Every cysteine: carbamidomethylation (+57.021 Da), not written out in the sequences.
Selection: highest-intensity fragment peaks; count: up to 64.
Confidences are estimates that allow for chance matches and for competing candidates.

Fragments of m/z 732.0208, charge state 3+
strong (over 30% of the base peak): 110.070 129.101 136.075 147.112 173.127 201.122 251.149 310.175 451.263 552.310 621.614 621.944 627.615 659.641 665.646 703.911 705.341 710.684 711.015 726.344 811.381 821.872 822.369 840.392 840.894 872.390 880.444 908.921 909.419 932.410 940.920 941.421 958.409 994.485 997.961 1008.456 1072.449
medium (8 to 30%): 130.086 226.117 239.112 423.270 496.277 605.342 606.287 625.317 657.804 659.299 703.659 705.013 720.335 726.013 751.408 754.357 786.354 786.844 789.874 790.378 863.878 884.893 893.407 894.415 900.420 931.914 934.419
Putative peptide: SLIHTAQENKNM(ox)GEESVYK [confident, 99%]
Modified residues: oxidation on M12 | Formula: C92H148N26O34S | Precursor mass error: +1.5 ppm | Bond coverage: 17 of 18 | Source protein: Uncharacterized protein (TGME49_231410, A0A125YYF7) | Residues: 302-320 | Residues the ladder does not order: S1-L2
Ion assignments:
| m/z | ion |
|---|---|
| 147.112 | y1 |
| 310.175 | y2 |
| 496.277 | y4 |
| 625.317 | y5 |
| 754.357 | y6 |
| 811.381 | y7 |
| 958.409 | y8 |
| 1072.449 | y9 |
| 657.804 | y11++ |
| 786.354 | y13++ |
| 821.872 | y14++ |
| 872.390 | y15++ |
| 940.920 | y16++ |
| 627.615 | y16+++ |
| 201.122 | b2 |
| 451.263 | b4 |
| 552.310 | b5 |
| 751.408 | b7 |
| 880.444 | b8 |
| 994.485 | b9 |
| 893.407 | b16++ |
| 129.101 | y1-H2O |
| 130.086 | y1-NH3 |
| 894.415 | y8-CH4SO |
| 1008.456 | y9-CH4SO |
| 789.874 | y14-CH4SO++ |
| 840.392 | y15-CH4SO++ |
| 863.878 | y15-NH3++ |
| 908.921 | y16-CH4SO++ |
| 931.914 | y16-H2O++ |
| 932.410 | y16-NH3++ |
| 605.342 | b6-H2O |
| 840.894 | b15-H2O++ |
| 884.893 | b16-NH3++ |
| 934.419 | b17-NH3++ |
| 173.127 | a2 |
| 423.270 | a4 |
| 710.684 | precursor-CH4SO+++ |
| 726.013 | precursor-H2O+++ |
| 726.344 | precursor-NH3+++ |
| 239.112 | internal HT |
| 251.149 | internal IH |
| 110.070 | imm. H |
| 136.075 | imm. Y |
| 711.015 | precursor-CH4SO+++ M+1 |
| 790.378 | y14-CH4SO++ M+1 |
| 822.369 | y14++ M+1 |
| 909.419 | y16-CH4SO++ M+1 |
| 941.421 | y16++ M+1 |

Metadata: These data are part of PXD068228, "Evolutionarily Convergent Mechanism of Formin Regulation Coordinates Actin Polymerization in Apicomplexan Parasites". Material from Toxoplasma gondii ME49 was analysed. The sample: strain: ME49; extract: in-gel tryptic digest. The peptides come from proteins digested with trypsin. Instrument of acquisition: Orbitrap Eclipse.